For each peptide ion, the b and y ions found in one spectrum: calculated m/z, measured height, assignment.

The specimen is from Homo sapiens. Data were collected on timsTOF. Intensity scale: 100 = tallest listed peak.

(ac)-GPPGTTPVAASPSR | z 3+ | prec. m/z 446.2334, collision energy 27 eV
[294.145, 19] (b3)
[344.193, 17] (y7^2+)
[351.166, 14] (b4)
[443.243, 10] (y9^2+)
[446.236, 100] (y4)
[517.273, 11] (y5)
[522.278, 10] (y11^2+)

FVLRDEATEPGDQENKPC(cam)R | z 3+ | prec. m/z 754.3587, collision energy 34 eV
[600.775, 100] (y10^2+)
[674.340, 34] (y5)
[831.436, 37] (b7)
[915.437, 45] (b16^2+)
[1061.526, 43] (b9)

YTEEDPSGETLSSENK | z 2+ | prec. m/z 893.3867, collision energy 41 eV
[261.156, 7] (y2)
[265.118, 53] (b2)
[390.198, 65] (y3)
[394.161, 50] (b3)
[477.230, 50] (y4)
[523.203, 50] (b4)
[564.262, 77] (y5)
[638.230, 66] (b5)
[677.346, 59] (y6)
[735.283, 41] (b6)
[778.394, 38] (y7)
[822.315, 24] (b7)
[907.437, 54] (y8)
[964.458, 16] (y9)
[1051.490, 26] (y10)
[1109.427, 33] (b10)
[1148.543, 100] (y11)
[1222.511, 47] (b11)
[1263.570, 41] (y12)
[1392.613, 23] (y13)
[1525.618, 18] (b14)

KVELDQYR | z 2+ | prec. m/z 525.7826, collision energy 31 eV
[338.182, 63] (y2)
[466.241, 100] (y3)
[581.268, 53] (y4)
[694.352, 98] (y5)
[823.394, 52] (y6)
[922.463, 33] (y7)

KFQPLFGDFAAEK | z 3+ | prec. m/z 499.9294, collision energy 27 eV
[276.155, 34] (y2)
[347.193, 46] (y3)
[404.229, 75] (b3)
[418.230, 57] (y4)
[501.282, 46] (b4)
[547.779, 48] (y10^2+)
[565.298, 61] (y5)
[614.366, 100] (b5)
[680.325, 83] (y6)
[737.346, 60] (y7)
[761.434, 30] (b6)
[884.415, 75] (y8)
[933.483, 70] (b8)

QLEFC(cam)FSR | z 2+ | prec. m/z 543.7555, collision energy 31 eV
[262.151, 46] (y2)
[371.193, 63] (b3)
[409.219, 58] (y3)
[569.250, 38] (y4)
[716.318, 100] (y5)
[845.361, 28] (y6)
[958.445, 24] (y7)

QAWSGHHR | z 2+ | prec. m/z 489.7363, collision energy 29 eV
[449.237, 70] (y3)
[506.258, 45] (y4)
[593.290, 33] (y5)
[779.370, 51] (y6)
[804.354, 100] (b7)
[850.407, 19] (y7)

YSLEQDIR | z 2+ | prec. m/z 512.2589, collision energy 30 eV
[251.103, 49] (b2)
[288.203, 50] (y2)
[364.187, 31] (b3)
[403.230, 33] (y3)
[493.229, 24] (b4)
[531.289, 100] (y4)
[621.288, 38] (b5)
[660.331, 45] (y5)
[773.415, 84] (y6)
[860.447, 91] (y7)